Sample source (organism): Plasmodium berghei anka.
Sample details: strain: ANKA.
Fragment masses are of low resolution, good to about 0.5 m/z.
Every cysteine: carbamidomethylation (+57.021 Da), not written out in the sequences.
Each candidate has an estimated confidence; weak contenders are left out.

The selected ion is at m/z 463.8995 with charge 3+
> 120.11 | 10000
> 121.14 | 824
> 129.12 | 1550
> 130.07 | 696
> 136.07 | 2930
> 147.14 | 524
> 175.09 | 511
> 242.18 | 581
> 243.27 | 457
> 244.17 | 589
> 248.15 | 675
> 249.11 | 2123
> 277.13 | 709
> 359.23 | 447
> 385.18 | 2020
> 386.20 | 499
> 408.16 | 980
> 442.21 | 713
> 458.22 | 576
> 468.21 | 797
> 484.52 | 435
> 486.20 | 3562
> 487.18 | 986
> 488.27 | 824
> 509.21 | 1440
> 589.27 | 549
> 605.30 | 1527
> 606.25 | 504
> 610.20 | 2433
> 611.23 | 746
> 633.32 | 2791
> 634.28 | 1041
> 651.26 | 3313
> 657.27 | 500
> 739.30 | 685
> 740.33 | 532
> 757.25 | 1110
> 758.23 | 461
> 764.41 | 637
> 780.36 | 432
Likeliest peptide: RLDTFFTTCTK
Probability: 0.99
Chemical formula: C61H96N16O19S | Mass error: +0.6 ppm | Intensity explained: 69% | Bonds covered: 9 of 10 | Taxon: Plasmodium berghei | Order not shown by the fragments: R1-L2
Peaks accounted for:
> 120.11 | 10000 <immonium F>
> 121.14 | 824 <unknown>
> 129.12 | 1550 <a1 or y1-18>
> 130.07 | 696 <unknown>
> 136.07 | 2930 <b2^2>
> 147.14 | 524 <y1>
> 175.09 | 511 <unknown>
> 242.18 | 581 <a2>
> 243.27 | 457 <unknown>
> 244.17 | 589 <unknown>
> 248.15 | 675 <y2>
> 249.11 | 2123 <unknown>
> 277.13 | 709 <unknown>
> 359.23 | 447 <unknown>
> 385.18 | 2020 <b3>
> 386.20 | 499 <b3 isotope>
> 408.16 | 980 <y3>
> 442.21 | 713 <unknown>
> 458.22 | 576 <unknown>
> 468.21 | 797 <b4-18>
> 484.52 | 435 <unknown>
> 486.20 | 3562 <b4>
> 487.18 | 986 <b4 isotope>
> 488.27 | 824 <unknown>
> 509.21 | 1440 <y4>
> 589.27 | 549 <unknown>
> 605.30 | 1527 <unknown>
> 606.25 | 504 <unknown>
> 610.20 | 2433 <y5>
> 611.23 | 746 <y5 isotope>
> 633.32 | 2791 <b5>
> 634.28 | 1041 <b5 isotope>
> 651.26 | 3313 <unknown>
> 657.27 | 500 <unknown>
> 739.30 | 685 <y6-18>
> 740.33 | 532 <unknown>
> 757.25 | 1110 <y6>
> 758.23 | 461 <y6 isotope>
> 764.41 | 637 <unknown>
> 780.36 | 432 <b6>